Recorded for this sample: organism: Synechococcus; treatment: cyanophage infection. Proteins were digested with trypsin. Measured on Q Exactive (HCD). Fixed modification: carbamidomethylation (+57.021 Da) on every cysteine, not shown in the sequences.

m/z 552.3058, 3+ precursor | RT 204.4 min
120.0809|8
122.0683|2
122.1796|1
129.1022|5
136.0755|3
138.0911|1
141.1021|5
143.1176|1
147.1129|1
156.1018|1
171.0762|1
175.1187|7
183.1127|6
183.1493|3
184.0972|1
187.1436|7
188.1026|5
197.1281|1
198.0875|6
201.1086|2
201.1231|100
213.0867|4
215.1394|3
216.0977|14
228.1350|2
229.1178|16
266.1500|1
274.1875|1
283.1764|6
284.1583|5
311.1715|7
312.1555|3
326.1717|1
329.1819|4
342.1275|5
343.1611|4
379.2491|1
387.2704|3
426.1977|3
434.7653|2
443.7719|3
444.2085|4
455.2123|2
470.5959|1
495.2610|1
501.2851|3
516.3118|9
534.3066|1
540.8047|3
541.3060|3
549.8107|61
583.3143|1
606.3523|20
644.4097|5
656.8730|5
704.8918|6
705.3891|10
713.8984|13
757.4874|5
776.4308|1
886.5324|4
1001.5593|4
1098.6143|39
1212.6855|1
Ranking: {"DLNTLPDELKELVR": 0.99}
PTMs: none | Error: +1.1 ppm | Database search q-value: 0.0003 | Precursor neutral mass: 1653.896 Da | Peptide ends: one end was not made by the enzyme
Assigned peaks: 175.1187 -> y1, 274.1875 -> y2, 387.2704 -> y3, 516.3118 -> y4, 644.4097 -> y5, 757.4874 -> y6, 379.2491 -> y6^2+, 886.5324 -> y7, 443.7719 -> y7^2+, 1001.5593 -> y8, 501.2851 -> y8^2+, 1098.6143 -> y9, 549.8107 -> y9^2+, 606.3523 -> y10^2+, 656.8730 -> y11^2+, 713.8984 -> y12^2+, 229.1178 -> b2, 343.1611 -> b3, 444.2085 -> b4, 434.7653 -> y7-H2O^2+, 540.8047 -> y9-H2O^2+, 704.8918 -> y12-H2O^2+, 705.3891 -> y12-NH3^2+, 426.1977 -> b4-H2O, 201.1231 -> a2, 187.1436 -> internal-TL-CO, 188.1026 -> internal-NT-CO, 197.1281 -> internal-TL-H2O, 198.0875 -> internal-NT-H2O, 213.0867 -> internal-PD, 215.1394 -> internal-TL, 216.0977 -> internal-NT, 228.1350 -> internal-LN, 311.1715 -> internal-LNT-H2O, 326.1717 -> internal-LPD, 329.1819 -> internal-LNT, 342.1275 -> internal-PDE, 455.2123 -> internal-LPDE, 541.3060 -> y9-H2O^2+ iso1